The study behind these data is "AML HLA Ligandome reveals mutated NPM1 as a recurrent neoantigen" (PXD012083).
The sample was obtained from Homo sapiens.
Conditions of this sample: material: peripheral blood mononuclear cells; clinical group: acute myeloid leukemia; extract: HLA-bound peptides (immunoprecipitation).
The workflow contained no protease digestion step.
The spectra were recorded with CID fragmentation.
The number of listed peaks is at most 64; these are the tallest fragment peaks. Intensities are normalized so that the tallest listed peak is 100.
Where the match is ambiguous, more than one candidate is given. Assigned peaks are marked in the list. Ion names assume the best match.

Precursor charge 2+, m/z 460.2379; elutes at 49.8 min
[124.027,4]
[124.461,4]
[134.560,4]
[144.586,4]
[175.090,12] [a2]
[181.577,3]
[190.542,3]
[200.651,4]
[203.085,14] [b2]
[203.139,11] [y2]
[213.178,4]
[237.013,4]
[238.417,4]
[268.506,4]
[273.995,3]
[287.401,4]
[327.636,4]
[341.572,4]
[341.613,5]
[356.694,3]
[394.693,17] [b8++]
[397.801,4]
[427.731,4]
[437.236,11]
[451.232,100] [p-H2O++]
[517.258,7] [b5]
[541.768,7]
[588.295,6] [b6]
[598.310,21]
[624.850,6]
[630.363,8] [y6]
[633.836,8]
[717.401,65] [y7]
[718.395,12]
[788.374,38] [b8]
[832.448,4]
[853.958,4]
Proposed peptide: AMSARAEAI
Estimated confidence: 99%
Modifications: none
Formula: C37H66N12O13S
Explained intensity: 66%
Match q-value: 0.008
Protein's organism: Homo sapiens
Measured neutral mass: 918.461 Da